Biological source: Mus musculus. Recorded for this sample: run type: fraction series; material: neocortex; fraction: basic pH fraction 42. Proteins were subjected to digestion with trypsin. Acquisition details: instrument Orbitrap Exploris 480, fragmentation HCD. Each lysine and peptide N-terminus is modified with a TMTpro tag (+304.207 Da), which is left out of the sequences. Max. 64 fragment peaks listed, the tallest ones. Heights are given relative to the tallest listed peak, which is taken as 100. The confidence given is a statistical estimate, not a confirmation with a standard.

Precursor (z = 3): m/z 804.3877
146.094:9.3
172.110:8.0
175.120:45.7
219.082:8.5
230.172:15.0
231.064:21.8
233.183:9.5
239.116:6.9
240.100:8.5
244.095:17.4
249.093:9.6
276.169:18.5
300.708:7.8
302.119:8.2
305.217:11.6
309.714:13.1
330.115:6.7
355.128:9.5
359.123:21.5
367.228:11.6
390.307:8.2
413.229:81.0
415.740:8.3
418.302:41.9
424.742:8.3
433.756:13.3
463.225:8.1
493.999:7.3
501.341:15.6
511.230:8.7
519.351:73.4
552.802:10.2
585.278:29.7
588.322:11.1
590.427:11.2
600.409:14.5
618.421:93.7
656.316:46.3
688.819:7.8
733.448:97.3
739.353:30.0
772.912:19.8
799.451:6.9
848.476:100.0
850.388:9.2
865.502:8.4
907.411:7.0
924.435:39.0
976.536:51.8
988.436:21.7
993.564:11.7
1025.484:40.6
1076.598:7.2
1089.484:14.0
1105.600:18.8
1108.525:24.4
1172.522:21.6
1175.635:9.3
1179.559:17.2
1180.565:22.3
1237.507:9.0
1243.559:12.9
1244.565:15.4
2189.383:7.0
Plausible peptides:
#1 LTVDDQQAM[Oxidation]TGQM[Oxidation]AGDHTR 99%
PTMs: oxidation on M9 and oxidation on M13; Elemental formula: C90[13C]7H160N28[15N]2O37S2; Mass error: +9.7 ppm; Intensity explained: 75%; Bonds covered: 14 of 18; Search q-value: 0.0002; Source protein: Neurexin-1 (Nrxn1, Q9CS84); Protein positions: 830-848; Observed mass: 2410.141 Da
Identified fragments:
175.120: y1
276.169: y2
413.229: y3
585.278: y5
656.316: y6
988.436: y9
1089.484: y10
418.302: b1
519.351: b2
618.421: b3
733.448: b4
848.476: b5
976.536: b6
1175.635: b8
511.230: y4-NH3
739.353: y7-CH4SO
924.435: y9-CH4SO
1025.484: y10-CH4SO
1172.522: y11-CH4SO
1243.559: y12-CH4SO
501.341: b2-H2O
600.409: b3-H2O
390.307: a1
590.427: a3
219.082: AM[Oxidation] internal
231.064: DD internal
239.116: HT internal
244.095: DQ internal
249.093: M[Oxidation]T internal
359.123: DDQ internal
305.217: tag ion
1244.565: y12-CH4SO iso1